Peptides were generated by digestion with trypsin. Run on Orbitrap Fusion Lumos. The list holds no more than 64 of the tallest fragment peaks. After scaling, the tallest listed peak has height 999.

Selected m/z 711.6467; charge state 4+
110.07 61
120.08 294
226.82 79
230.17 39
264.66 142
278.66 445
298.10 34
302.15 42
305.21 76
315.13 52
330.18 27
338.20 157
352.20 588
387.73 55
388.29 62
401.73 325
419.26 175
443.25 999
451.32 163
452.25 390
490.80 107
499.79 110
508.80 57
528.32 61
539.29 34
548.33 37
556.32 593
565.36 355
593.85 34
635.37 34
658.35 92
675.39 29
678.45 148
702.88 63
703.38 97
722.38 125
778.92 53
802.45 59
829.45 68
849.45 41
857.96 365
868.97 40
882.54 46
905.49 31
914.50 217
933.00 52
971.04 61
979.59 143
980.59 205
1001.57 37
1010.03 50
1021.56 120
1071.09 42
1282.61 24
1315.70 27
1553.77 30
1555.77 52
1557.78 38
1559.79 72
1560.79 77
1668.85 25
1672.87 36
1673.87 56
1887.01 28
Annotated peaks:
110.07  imm H
120.08  imm F
278.66  b2 2+
302.15  internal-PGF
305.21  cleaved tag
352.20  b3 2+
401.73  b4 2+
419.26  b1
443.25  b5-H2O 2+
451.32  y1
452.25  b5 2+
499.79  b6-H2O 2+
508.80  b6 2+
528.32  a2
539.29  b2-NH3
548.33  y2-NH3
556.32  b2
565.36  y2
593.85  b8 2+
635.37  b9-H2O 2+
658.35  y9 2+
675.39  a3
678.45  y3
703.38  b3
722.38  y10 2+
778.92  y11 2+
802.45  b4
829.45  y12 2+
849.45  y13-NH3 2+
857.96  y13 2+
868.97  b13 2+
882.54  y5
905.49  y14-H2O 2+
914.50  y14 2+
933.00  b14 2+
971.04  y15 2+
979.59  y6
1010.03  b16 2+
1021.56  y16 2+
1071.09  y17 2+
1315.70  y9
Peptide: (tmtpro)-NHFVTILGTIQGEQPGFINK(tmtpro) + a sodium ion in place of a proton (+21.982 Da) (site open)
Confidence in the match: 0.90